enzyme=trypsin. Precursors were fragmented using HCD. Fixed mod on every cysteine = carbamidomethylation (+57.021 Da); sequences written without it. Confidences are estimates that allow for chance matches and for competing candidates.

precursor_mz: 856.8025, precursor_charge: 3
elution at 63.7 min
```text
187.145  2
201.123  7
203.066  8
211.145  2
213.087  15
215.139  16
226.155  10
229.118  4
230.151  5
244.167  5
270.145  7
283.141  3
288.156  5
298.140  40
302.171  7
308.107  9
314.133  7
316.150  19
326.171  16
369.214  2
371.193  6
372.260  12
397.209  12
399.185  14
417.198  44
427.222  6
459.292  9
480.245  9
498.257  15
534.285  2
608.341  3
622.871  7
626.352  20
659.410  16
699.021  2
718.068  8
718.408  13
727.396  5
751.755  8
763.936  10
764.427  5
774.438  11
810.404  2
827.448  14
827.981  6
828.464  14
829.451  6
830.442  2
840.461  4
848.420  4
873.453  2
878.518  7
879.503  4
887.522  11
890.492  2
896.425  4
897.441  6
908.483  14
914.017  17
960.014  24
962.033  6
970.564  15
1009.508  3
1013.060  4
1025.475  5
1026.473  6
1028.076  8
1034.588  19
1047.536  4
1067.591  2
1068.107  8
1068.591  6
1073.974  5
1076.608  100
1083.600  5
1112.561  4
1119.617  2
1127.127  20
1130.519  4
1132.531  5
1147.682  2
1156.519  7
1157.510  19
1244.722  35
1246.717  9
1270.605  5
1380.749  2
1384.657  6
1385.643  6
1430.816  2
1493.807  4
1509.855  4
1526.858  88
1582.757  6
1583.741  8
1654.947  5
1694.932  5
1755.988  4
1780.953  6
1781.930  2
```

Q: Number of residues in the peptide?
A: Its length is 24 residues.

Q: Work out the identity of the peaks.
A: 372.260 y3 +PKK, 459.292 y4 +S, 230.151 y4(2+), 659.410 y6 +SI, 774.438 y7 +D, 887.522 y8 +L, 1034.588 y9 +F, 1147.682 y10 +L, 1244.722 y11 +P, 622.871 y11(2+), 1526.858 y14 +PGQ, 763.936 y14(2+), 1654.947 y15 +K, 827.981 y15(2+), 1755.988 y16 +T, 914.017 y17(2+) +A, 970.564 y18(2+) +I, 1028.076 y19(2+) +D, 1076.608 y20(2+) +P, 1127.127 y21(2+) +T, 751.755 y21(3+), 203.066 b2 +DS, 316.150 b3 +I, 417.198 b4 +T, 1067.591 y20-H2O(2+), 1068.107 y20-NH3(2+), 298.140 b3-H2O, 399.185 b4-H2O, 896.425 b9-H2O, 288.156 a3, 187.145 internal IT-CO, 201.123 internal SI, 211.145 internal PL, 213.087 internal PD, 215.139 internal IT, 226.155 internal KP, 229.118 internal DI, 283.141 internal PGQ, 302.171 internal SIT, 314.133 internal TPD, 326.171 internal PDI, 397.209 internal PDIA, 427.222 internal ITPD, 498.257 internal PDIAT, 626.352 internal PDIATK

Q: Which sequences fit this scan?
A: DSITPDIATKPGQPLFLDSISPKK
Match confidence: very high